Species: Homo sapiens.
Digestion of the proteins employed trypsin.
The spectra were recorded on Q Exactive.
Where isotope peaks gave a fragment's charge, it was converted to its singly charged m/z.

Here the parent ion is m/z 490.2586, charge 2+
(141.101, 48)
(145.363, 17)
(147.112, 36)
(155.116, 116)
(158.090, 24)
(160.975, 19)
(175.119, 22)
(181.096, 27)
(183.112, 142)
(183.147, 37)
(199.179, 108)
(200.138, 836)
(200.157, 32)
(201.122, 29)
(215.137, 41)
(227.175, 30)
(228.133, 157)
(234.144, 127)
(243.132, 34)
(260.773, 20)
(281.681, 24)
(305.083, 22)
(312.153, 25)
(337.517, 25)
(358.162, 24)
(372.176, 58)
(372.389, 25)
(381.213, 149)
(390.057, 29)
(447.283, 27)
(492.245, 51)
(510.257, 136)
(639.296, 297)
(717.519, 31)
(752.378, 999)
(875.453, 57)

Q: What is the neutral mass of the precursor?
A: That works out to 978.503 Da: (m/z − 1.00728) × 2.

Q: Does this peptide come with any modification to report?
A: The answer is no.

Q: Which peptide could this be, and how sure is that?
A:
1. NILEEFSK: 0.99

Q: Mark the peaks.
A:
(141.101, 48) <?>
(145.363, 17) <?>
(147.112, 36) <y1+>
(155.116, 116) <?>
(158.090, 24) <?>
(160.975, 19) <?>
(175.119, 22) <?>
(181.096, 27) <?>
(183.112, 142) <?>
(183.147, 37) <?>
(199.179, 108) <internal-IL-CO>
(200.138, 836) <a2+>
(200.157, 32) <?>
(201.122, 29) <?>
(215.137, 41) <internal-LE-CO>
(227.175, 30) <internal-IL>
(228.133, 157) <b2+>
(234.144, 127) <y2+>
(243.132, 34) <internal-LE>
(260.773, 20) <?>
(281.681, 24) <?>
(305.083, 22) <?>
(312.153, 25) <?>
(337.517, 25) <?>
(358.162, 24) <?>
(372.176, 58) <internal-LEE>
(372.389, 25) <?>
(381.213, 149) <y3+>
(390.057, 29) <?>
(447.283, 27) <?>
(492.245, 51) <y4-H2O+>
(510.257, 136) <y4+>
(639.296, 297) <y5+>
(717.519, 31) <?>
(752.378, 999) <y6+>
(875.453, 57) <?>

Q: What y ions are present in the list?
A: y1, y2, y3, y4, y5 and y6.

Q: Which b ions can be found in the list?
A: b2.